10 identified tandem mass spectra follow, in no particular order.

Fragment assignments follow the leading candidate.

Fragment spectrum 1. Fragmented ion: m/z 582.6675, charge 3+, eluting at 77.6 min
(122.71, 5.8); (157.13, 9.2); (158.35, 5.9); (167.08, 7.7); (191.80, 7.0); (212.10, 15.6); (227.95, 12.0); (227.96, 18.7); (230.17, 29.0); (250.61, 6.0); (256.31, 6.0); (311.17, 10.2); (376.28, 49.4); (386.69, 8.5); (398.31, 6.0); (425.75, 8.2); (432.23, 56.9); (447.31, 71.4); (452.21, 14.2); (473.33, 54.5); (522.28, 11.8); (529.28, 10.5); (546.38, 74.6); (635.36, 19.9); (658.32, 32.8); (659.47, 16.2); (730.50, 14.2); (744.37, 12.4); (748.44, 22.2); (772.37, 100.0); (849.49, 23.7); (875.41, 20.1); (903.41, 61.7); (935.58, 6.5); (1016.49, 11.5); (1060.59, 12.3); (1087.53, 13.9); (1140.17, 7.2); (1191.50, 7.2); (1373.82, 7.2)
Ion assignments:
* 376.28 = y1+
* 447.31 = y2+
* 546.38 = y3+
* 659.47 = y4+
* 730.50 = y5+
* 432.23 = b2+
* 529.28 = b3+
* 658.32 = b4+
* 772.37 = b5+
* 903.41 = b6+
* 1016.49 = b7+
* 1087.53 = b8+
* 744.37 = a5+
* 875.41 = a6+
* 230.17 = whole tag
Assignment: [+229.1629]-SDPENMLAIVAK[+229.1629]
Match confidence: 99%
Theoretical neutral mass: 1744.9799 Da

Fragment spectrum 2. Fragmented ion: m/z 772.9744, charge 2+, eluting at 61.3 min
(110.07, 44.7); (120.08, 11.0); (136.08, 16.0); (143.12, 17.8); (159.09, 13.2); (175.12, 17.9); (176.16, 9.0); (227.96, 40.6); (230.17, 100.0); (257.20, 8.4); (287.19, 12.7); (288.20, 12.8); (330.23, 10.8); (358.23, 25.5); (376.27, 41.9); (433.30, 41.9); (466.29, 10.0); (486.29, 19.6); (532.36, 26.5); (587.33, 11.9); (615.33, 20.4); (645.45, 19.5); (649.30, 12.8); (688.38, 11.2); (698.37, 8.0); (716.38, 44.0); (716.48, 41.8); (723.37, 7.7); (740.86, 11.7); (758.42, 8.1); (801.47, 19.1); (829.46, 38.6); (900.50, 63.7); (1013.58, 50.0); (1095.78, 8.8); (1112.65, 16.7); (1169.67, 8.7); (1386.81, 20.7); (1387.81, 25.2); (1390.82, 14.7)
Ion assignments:
* 376.27 = y1+
* 433.30 = y2+
* 532.36 = y3+
* 645.45 = y4+
* 716.48 = y5+
* 287.19 = b1+
* 358.23 = b2+
* 486.29 = b3+
* 615.33 = b4+
* 716.38 = b5+
* 829.46 = b6+
* 900.50 = b7+
* 1013.58 = b8+
* 1112.65 = b9+
* 1169.67 = b10+
* 698.37 = b5-H2O+
* 330.23 = a2+
* 587.33 = a4+
* 688.38 = a5+
* 801.47 = a6+
* 230.17 = whole tag
Assignment: [+229.1629]-GAQETIALVGK[+229.1629]
Match confidence: 99%
Theoretical neutral mass: 1543.9339 Da

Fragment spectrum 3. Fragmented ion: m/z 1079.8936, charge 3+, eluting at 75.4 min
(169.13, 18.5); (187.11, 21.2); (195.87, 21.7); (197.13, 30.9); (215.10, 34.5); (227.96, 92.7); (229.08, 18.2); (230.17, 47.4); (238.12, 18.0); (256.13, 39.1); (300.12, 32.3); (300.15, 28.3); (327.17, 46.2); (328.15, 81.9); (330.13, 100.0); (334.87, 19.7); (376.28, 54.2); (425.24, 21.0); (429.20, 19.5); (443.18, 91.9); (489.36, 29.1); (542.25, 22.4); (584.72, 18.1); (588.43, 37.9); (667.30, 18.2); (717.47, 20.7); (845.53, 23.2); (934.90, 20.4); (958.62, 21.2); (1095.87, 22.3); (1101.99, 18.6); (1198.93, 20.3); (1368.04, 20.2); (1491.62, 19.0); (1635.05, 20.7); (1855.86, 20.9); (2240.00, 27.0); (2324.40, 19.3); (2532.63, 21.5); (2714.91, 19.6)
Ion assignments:
* 376.28 = y1+
* 489.36 = y2+
* 588.43 = y3+
* 717.47 = y4+
* 845.53 = y5+
* 958.62 = y6+
* 229.08 = b2+
* 328.15 = b3+
* 443.18 = b4+
* 542.25 = b5+
* 300.15 = a3+
* 238.12 = int(PSA-H2O)
* 256.13 = int(PSA)
* 327.17 = int(PSAA)
* 330.13 = int(DVD)
* 425.24 = int(PVLD)
* 429.20 = int(DVDV)
* 230.17 = whole tag
Assignment: [+42.0106]-ADVDVDVPSAAPVLDGAMDINTALQEVLK[+229.1629]
Match confidence: 90%
Theoretical neutral mass: 3236.6689 Da

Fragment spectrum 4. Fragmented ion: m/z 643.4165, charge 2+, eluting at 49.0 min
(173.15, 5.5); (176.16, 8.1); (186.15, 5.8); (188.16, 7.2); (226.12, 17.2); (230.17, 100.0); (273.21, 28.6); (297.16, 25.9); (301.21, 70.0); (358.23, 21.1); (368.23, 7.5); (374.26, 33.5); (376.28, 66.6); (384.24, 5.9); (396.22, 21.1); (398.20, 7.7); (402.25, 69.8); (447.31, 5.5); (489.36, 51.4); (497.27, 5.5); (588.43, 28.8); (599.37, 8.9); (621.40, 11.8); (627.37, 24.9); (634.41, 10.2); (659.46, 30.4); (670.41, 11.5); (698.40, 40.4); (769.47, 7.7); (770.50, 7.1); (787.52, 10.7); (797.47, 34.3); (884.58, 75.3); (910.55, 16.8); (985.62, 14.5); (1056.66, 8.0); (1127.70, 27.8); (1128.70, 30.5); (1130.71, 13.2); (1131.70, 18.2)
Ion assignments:
* 376.28 = y1+
* 489.36 = y2+
* 588.43 = y3+
* 659.46 = y4+
* 787.52 = y5+
* 884.58 = y6+
* 985.62 = y7+
* 301.21 = b1+
* 402.25 = b2+
* 627.37 = b4+
* 698.40 = b5+
* 797.47 = b6+
* 910.55 = b7+
* 770.50 = y5-NH3+
* 384.24 = b2-H2O+
* 273.21 = a1+
* 374.26 = a2+
* 599.37 = a4+
* 670.41 = a5+
* 769.47 = a6+
* 634.41 = parent-H2O++
* 226.12 = int(PQ)
* 297.16 = int(PQA)
* 396.22 = int(PQAV)
* 398.20 = int(TPQA)
* 230.17 = whole tag
Assignment: [+229.1629]-ATPQAVIK[+229.1629]
Match confidence: 99%
Theoretical neutral mass: 1284.8171 Da

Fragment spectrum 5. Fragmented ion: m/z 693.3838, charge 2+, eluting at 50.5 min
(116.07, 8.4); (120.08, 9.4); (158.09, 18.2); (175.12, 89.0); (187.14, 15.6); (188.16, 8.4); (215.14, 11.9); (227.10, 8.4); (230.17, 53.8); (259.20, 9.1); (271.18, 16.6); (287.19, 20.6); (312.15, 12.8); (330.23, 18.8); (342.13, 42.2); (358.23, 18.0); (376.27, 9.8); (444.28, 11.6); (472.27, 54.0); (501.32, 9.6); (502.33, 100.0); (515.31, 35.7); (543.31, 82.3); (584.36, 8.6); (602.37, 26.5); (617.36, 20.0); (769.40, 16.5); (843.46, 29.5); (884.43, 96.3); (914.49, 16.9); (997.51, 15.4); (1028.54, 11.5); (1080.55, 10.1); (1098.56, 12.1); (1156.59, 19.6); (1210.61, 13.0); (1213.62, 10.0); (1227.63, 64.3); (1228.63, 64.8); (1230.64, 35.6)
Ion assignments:
* 175.12 = y1+
* 502.33 = y4+
* 617.36 = y5+
* 843.46 = y7+
* 914.49 = y8+
* 1028.54 = y9+
* 287.19 = b1+
* 358.23 = b2+
* 472.27 = b3+
* 543.31 = b4+
* 769.40 = b6+
* 884.43 = b7+
* 997.51 = b8+
* 1098.56 = b9+
* 158.09 = y1-NH3+
* 271.18 = y2-NH3+
* 1080.55 = b9-H2O+
* 259.20 = a1+
* 330.23 = a2+
* 444.28 = a3+
* 515.31 = a4+
* 187.14 = int(LT-CO)
* 215.14 = int(LT)
* 227.10 = int(PE)
* 342.13 = int(PED)
* 230.17 = whole tag
Assignment: [+229.1629]-GANAPEDLTLR
Match confidence: 99%
Theoretical neutral mass: 1384.7513 Da

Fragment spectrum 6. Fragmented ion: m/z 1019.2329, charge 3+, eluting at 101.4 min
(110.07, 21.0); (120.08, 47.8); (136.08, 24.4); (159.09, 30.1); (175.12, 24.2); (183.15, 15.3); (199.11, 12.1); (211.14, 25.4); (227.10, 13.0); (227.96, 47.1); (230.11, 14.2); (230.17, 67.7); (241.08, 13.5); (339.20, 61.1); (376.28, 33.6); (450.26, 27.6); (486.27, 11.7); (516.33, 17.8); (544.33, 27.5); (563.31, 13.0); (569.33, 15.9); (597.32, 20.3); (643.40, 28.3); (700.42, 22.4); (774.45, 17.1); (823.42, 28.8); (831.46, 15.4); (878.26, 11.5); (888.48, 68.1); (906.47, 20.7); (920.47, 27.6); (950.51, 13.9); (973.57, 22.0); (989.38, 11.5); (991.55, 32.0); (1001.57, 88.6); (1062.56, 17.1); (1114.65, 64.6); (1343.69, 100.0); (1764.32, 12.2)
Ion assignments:
* 175.12 = y1+
* 774.45 = y7+
* 1343.69 = y13+
* 544.33 = b3+
* 643.40 = b4+
* 700.42 = b5+
* 831.46 = b6+
* 888.48 = b7+
* 1001.57 = b8+
* 1114.65 = b9+
* 516.33 = a3+
* 973.57 = a8+
* 183.15 = int(IP-CO)
* 211.14 = int(IP)
* 339.20 = int(PLQ)
* 486.27 = int(PLQF)
* 120.08 = imm(F)
* 230.17 = whole tag
Assignment: [+229.1629]-SNLVGMGIIPLQFLPGQSAETLNLTGR
Match confidence: 90%
Theoretical neutral mass: 3054.6739 Da

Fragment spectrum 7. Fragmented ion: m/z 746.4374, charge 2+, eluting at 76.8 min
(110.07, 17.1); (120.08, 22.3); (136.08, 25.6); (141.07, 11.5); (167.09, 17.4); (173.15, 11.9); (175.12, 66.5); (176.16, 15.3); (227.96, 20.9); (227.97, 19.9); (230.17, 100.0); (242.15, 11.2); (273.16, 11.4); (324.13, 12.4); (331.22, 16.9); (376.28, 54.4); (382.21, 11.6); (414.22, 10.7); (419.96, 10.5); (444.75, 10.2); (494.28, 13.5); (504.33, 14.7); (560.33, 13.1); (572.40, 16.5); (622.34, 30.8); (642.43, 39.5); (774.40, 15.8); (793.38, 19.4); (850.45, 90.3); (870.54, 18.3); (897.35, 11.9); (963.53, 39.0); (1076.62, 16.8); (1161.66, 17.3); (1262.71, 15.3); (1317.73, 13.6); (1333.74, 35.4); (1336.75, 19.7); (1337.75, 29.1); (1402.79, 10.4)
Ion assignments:
* 175.12 = y1+
* 642.43 = y5+
* 870.54 = y7+
* 1161.66 = y9+
* 331.22 = b1+
* 494.28 = b2+
* 622.34 = b3+
* 850.45 = b5+
* 963.53 = b6+
* 1076.62 = b7+
* 136.08 = imm(Y)
* 230.17 = whole tag
Assignment: [+229.1629]-TYQLDIILQR
Match confidence: 99%
Theoretical neutral mass: 1490.8660 Da

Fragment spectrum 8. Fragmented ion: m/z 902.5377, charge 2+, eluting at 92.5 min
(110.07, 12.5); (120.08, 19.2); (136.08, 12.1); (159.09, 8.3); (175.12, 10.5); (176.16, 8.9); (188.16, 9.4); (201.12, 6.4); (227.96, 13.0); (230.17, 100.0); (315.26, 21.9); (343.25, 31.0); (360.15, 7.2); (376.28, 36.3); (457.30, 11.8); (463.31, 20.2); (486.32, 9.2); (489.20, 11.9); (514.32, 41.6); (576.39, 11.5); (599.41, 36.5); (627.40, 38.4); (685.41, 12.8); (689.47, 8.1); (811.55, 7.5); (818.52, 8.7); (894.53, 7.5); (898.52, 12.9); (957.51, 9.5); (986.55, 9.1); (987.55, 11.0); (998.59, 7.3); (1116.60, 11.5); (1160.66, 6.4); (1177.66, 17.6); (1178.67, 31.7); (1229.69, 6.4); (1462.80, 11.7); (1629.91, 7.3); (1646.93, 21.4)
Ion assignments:
* 376.28 = y1+
* 463.31 = y2+
* 576.39 = y3+
* 689.47 = y4+
* 818.52 = y5+
* 1177.66 = y8+
* 343.25 = b1+
* 457.30 = b2+
* 514.32 = b3+
* 627.40 = b4+
* 986.55 = b7+
* 315.26 = a1+
* 486.32 = a3+
* 599.41 = a4+
* 201.12 = int(LS)
* 360.15 = int(PFD)
* 489.20 = int(PFDE)
* 120.08 = imm(F)
* 230.17 = whole tag
* 987.55 = b7+ 13C
Assignment: [+229.1629]-LNGLPFDELLSK[+229.1629]
Match confidence: 99%
Theoretical neutral mass: 1803.0548 Da

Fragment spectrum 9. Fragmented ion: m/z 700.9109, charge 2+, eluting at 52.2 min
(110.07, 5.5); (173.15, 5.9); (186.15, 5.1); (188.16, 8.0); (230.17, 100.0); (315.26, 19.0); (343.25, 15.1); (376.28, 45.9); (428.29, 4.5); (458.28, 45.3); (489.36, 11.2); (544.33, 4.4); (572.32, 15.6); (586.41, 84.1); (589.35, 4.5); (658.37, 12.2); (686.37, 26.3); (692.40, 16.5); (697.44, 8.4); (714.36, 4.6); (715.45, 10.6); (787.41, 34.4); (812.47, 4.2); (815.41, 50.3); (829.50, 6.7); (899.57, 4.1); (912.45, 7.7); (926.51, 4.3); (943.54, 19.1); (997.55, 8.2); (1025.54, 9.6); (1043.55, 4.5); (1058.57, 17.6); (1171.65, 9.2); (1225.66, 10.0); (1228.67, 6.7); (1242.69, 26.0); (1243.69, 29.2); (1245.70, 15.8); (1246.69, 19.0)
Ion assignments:
* 376.28 = y1+
* 489.36 = y2+
* 586.41 = y3+
* 715.45 = y4+
* 829.50 = y5+
* 943.54 = y6+
* 1058.57 = y7+
* 343.25 = b1+
* 458.28 = b2+
* 572.32 = b3+
* 686.37 = b4+
* 815.41 = b5+
* 912.45 = b6+
* 1025.54 = b7+
* 697.44 = y4-H2O+
* 812.47 = y5-NH3+
* 926.51 = y6-NH3+
* 315.26 = a1+
* 544.33 = a3+
* 658.37 = a4+
* 787.41 = a5+
* 997.55 = a7+
* 692.40 = parent-NH3++
* 230.17 = whole tag
Assignment: [+229.1629]-LDNNEPLK[+229.1629]
Match confidence: 99%
Theoretical neutral mass: 1399.8077 Da

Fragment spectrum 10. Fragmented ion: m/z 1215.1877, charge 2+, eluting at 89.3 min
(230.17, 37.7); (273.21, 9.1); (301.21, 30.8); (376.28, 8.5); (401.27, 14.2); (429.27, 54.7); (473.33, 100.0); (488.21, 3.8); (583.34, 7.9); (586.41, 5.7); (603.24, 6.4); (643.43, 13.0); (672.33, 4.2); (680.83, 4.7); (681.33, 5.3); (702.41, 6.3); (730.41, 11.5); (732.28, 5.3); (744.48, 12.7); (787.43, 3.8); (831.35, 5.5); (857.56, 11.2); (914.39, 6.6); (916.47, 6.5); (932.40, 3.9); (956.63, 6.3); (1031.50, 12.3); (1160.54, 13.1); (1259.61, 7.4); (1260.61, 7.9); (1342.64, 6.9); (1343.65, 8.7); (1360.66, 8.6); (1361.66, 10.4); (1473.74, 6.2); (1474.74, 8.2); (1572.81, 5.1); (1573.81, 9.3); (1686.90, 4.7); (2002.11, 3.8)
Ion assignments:
* 376.28 = y1+
* 473.33 = y2+
* 586.41 = y3+
* 643.43 = y4+
* 744.48 = y5+
* 857.56 = y6+
* 956.63 = y7+
* 301.21 = b1+
* 429.27 = b2+
* 583.34 = b4+
* 730.41 = b5+
* 787.43 = b6+
* 916.47 = b7+
* 1031.50 = b8+
* 1160.54 = b9+
* 1259.61 = b10+
* 1360.66 = b11+
* 1473.74 = b12+
* 1572.81 = b13+
* 1342.64 = b11-H2O+
* 273.21 = a1+
* 401.27 = a2+
* 702.41 = a5+
* 488.21 = int(PGFGE)
* 603.24 = int(PGFGED)
* 230.17 = whole tag
* 1260.61 = b10+ 13C
* 1343.65 = b11-H2O+ 13C
* 1361.66 = b11+ 13C
* 1474.74 = b12+ 13C
* 1573.81 = b13+ 13C
Assignment: [+229.1629]-AQPGFGEDEVTIVLTGLPK[+229.1629]
Match confidence: 99%
Theoretical neutral mass: 2428.3619 Da

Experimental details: The sample is from Drosophila melanogaster. Recorded for this sample: material: embryos; time: 18-24 h after egg laying; extract: anti-HA immunoprecipitation; mixed conditions: BRWD3-HA IP and Oregon-R control IP, 3 replicates each. Protease: trypsin. Mass spectrometer: Orbitrap Fusion. Fragmentation method: HCD.